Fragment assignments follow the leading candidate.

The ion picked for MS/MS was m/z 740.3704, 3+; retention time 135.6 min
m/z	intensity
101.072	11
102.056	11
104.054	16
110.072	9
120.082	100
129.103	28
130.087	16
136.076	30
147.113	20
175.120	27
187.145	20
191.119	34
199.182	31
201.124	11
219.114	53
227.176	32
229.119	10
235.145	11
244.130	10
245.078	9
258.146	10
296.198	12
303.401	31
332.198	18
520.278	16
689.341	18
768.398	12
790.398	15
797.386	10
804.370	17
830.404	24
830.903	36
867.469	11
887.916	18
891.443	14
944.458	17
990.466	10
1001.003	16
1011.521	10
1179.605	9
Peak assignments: 175.120 is y1+; 689.341 is y5+; 804.370 is y6+; 990.466 is y8+; 830.404 is y14++; 887.916 is y15++; 944.458 is y16++; 1001.003 is y17++; 219.114 is b2+; 332.198 is b3+; 191.119 is a2+; 199.182 is int(LL-CO); 201.124 is int(LD-CO); 227.176 is int(LL); 229.119 is int(LD); 104.054 is imm(M); 120.082 is imm(F); 830.903 is y14++ M+1
Proposed peptide: FALLDVRPAMDSVDNVWDR (highly likely, 90%)
Modified residues: none
Error: +2.4 ppm
Backbone bonds with an ion: 8 of 18
From protein: Holocytochrome c-type synthase (Cchl, Q9VD55)
Species: Drosophila melanogaster

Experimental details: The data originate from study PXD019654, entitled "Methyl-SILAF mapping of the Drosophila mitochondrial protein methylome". This sample is of Drosophila melanogaster origin. Proteolysis: trypsin. Fragmentation: HCD.